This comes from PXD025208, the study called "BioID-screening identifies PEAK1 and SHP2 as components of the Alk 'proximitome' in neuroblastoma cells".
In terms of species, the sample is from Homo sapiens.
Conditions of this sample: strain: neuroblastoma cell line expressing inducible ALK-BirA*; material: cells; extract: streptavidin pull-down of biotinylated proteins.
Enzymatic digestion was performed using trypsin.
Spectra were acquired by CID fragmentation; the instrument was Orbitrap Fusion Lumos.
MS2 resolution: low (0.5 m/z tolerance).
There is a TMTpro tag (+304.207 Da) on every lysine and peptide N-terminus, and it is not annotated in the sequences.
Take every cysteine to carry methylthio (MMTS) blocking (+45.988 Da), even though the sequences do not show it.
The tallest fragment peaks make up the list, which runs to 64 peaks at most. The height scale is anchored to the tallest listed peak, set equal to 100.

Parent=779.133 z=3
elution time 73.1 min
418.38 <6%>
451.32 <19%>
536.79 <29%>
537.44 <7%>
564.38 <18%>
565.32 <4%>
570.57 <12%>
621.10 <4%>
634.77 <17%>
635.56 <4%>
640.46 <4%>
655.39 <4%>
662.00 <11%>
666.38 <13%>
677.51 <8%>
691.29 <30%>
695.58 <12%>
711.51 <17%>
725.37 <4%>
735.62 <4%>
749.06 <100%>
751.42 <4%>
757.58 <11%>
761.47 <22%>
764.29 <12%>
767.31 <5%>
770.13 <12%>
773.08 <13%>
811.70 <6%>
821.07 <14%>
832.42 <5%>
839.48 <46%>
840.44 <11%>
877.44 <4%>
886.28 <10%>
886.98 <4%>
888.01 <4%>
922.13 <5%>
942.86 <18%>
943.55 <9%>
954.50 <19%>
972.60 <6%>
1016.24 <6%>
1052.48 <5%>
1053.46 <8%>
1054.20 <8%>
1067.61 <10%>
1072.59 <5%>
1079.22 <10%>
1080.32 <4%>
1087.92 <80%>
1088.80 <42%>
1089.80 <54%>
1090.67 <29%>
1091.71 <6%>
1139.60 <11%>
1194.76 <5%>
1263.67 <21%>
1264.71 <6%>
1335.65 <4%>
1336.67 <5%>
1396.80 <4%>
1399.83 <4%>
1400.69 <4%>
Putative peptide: STFKPVIDGSMLK
Confidence: near certain, 99%
Runners-up: none close
Chemical formula: C88[13C]21H182N18[15N]6O28S | Monoisotopic mass: 2334.3803 Da | Explained intensity: 47% | Protein: MAP7 domain-containing protein 3 (MAP7D3, Q8IWC1) | Position in protein: 52-64 | Organism: Homo sapiens | Measured neutral mass: 2334.377 Da | Residues the ladder does not order: P5-V6, G9-S10
Ions assigned: y_1 451.32, y_2 564.38, y_3 695.58, y_5 839.48, y_6 954.50, y_7 1067.61, y_9 1263.67, y_11 2+ 922.13, y_12 2+ 972.60, b_3 640.46, b_4 1072.59, b_4 2+ 536.79, b_6 2+ 634.77, b_7 2+ 691.29, b_8 2+ 749.06, b_10 2+ 821.07, b_12 2+ 942.86, y_3-H2O 677.51, b_11-H2O 2+ 877.44, precursor-H2O 3+ 773.08, y_2 13C 565.32, y_5 13C 840.44, y_9 13C 1264.71